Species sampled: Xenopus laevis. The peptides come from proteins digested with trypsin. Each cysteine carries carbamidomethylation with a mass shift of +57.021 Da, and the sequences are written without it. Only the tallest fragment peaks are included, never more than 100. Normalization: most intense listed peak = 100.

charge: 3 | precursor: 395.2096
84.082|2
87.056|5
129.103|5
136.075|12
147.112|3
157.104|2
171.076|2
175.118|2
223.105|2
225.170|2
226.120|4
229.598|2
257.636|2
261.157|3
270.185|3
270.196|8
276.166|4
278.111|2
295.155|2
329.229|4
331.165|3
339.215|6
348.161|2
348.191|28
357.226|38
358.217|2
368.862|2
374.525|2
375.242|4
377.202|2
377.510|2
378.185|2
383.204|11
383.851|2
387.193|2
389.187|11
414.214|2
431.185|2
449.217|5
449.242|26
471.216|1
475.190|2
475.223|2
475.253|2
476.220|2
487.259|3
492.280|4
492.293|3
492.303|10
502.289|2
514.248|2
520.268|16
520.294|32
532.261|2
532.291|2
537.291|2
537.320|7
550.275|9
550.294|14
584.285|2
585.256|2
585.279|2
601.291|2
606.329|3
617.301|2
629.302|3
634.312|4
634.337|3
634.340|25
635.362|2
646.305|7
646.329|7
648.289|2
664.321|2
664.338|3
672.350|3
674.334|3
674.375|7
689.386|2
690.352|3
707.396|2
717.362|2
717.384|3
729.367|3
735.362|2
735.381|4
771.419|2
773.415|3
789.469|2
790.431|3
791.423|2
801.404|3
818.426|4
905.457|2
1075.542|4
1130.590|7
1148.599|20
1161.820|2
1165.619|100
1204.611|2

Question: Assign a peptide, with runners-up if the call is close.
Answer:
* RLSYNTTSNK	0.99

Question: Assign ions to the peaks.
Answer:
357.226  b3
520.294  b4
348.191  y3
449.242  y4
136.075  immonium Y
550.275  y5
270.196  b2
646.305  y6-H2O
339.215  b3-H2O
129.103  y1-H2O
87.056  immonium N
449.217  y8-NH3++
329.229  a3
735.381  b6
818.426  b7-H2O
492.293  a4
634.337  b5
331.165  y3-NH3
261.157  y2
147.112  y1
664.321  y6
717.362  b6-H2O
414.214  y7++
84.082  immonium K-NH3
502.289  b4-H2O
532.261  y5-H2O
514.248  y9++
617.301  b5-NH3
905.457  b8-H2O
707.396  a6

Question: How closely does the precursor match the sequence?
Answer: With a calculated m/z of 395.2070, the error comes to +6.5 ppm.

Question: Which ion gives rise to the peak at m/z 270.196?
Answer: m/z 270.196 is due to b2, that is, the first 2 residues (RL), charge 1+.

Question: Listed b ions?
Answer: b2, b3, b4, b5 and b6.

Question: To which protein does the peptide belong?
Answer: Large ribosomal subunit protein eL34 (rpl34.L, A0A974I3A9), residues 46 to 55 (shared; other genes: 2).